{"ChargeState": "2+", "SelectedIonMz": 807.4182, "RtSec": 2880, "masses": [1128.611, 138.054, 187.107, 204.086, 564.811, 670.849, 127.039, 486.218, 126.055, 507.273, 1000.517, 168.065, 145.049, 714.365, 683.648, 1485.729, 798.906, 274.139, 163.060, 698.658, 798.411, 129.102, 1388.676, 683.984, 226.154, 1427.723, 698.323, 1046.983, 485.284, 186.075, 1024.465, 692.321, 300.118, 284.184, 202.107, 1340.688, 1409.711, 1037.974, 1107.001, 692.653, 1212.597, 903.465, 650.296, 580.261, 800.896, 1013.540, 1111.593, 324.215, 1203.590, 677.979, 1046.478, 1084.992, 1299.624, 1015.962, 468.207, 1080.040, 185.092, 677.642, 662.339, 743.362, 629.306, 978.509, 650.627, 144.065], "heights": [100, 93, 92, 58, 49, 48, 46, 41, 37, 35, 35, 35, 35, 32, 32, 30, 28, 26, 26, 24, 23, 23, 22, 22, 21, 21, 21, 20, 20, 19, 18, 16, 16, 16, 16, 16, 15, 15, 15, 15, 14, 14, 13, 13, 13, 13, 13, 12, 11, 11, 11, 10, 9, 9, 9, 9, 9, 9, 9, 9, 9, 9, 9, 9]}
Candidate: KPGQFIRSVDPDSPA
Confidence in the match: 90%
Lower-ranked matches: none
Mods: none | Formula: C71H112N20O23 | Monoisotopic mass: 1612.8209 Da | Mass error: +0.6 ppm | Explained intensity: 42% | Cleavages seen: 6 of 14 | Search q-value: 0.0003 | Residues the ladder does not order: G3-Q4, F5-D10, P11-D12, P14-A15
Peak identities: 187.107 = y2, 274.139 = y3, 486.218 = y5, 1203.590 = y11, 1388.676 = y13, 1485.729 = y14, 743.362 = y14 2+, 226.154 = b2, 1128.611 = b10, 564.811 = b10 2+, 1340.688 = b12, 670.849 = b12 2+, 1427.723 = b13, 714.365 = b13 2+, 468.207 = y5-H2O, 1111.593 = b10-NH3, 662.339 = b12-NH3 2+, 1409.711 = b13-H2O, 798.411 = prec-H2O 2+, 798.906 = prec-NH3 2+, 185.092 = internal-SP, 300.118 = internal-PDS

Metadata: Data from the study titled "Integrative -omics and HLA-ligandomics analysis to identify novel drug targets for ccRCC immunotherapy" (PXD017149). Derived from Homo sapiens. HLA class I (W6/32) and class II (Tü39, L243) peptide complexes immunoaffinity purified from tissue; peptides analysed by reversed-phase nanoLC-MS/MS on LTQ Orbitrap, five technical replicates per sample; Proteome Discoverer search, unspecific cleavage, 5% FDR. Conditions of this sample: material: tumor tissue; clinical group: clear cell renal cell carcinoma; extract: HLA class II peptides (Tü39 and L243 immunoprecipitation). There was no protease digestion in this experiment. The spectra come from LTQ Orbitrap, and fragmentation was by HCD.